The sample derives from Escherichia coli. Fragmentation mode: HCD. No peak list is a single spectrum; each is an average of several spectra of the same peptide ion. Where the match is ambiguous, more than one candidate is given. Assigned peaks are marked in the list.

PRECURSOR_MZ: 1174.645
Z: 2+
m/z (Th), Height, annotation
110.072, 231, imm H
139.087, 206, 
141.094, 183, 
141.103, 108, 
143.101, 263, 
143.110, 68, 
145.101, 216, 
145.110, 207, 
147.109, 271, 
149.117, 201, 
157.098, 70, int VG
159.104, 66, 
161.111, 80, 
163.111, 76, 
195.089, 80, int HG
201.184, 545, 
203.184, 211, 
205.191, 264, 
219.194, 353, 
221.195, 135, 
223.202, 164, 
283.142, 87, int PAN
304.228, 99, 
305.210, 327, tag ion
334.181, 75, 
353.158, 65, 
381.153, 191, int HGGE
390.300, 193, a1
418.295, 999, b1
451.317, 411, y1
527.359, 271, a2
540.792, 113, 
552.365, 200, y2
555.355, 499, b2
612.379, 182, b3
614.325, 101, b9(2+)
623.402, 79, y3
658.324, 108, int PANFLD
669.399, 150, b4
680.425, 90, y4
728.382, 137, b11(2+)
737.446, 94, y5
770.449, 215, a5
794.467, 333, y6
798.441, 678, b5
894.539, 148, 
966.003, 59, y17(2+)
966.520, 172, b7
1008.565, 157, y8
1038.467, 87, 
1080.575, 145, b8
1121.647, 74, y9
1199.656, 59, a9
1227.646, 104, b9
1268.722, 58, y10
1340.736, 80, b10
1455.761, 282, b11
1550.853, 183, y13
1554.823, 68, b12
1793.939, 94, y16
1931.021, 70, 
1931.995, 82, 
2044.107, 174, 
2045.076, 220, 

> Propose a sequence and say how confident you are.
(+304.21)-LHGGEPANFLDVGGGATK(+304.21)
Est. probability: 0.99
Runners-up: none